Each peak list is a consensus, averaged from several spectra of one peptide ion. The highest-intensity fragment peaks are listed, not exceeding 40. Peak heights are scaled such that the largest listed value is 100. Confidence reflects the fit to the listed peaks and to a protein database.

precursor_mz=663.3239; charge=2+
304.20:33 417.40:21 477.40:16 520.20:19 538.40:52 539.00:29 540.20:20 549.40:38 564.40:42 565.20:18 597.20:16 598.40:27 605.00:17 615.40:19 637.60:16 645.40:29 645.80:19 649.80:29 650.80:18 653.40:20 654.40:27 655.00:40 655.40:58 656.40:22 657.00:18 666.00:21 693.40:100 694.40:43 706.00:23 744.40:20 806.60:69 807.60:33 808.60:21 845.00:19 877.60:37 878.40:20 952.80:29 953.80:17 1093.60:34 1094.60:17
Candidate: MTSEAIEFLER 99%
Modified residues: none; Monoisotopic mass: 1324.6333 Da; Intensity explained: 46%; Stretches of unproven order: M1-T2, S3-E4, E10-R11
Peak labels:
mz,ion
304.20,y2
417.40,y3
520.20,b5
564.40,y4
615.40,b6-H2O
654.40,precursor-H2O(2+)
693.40,y5
694.40,y5+i
744.40,b7-H2O
806.60,y6
807.60,y6+i
877.60,y7
878.40,y7+i
1093.60,y9
1094.60,y9+i

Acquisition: This one is from Danio rerio. Spectra were acquired by CID fragmentation. Expect fragment mass errors of up to 0.5 m/z.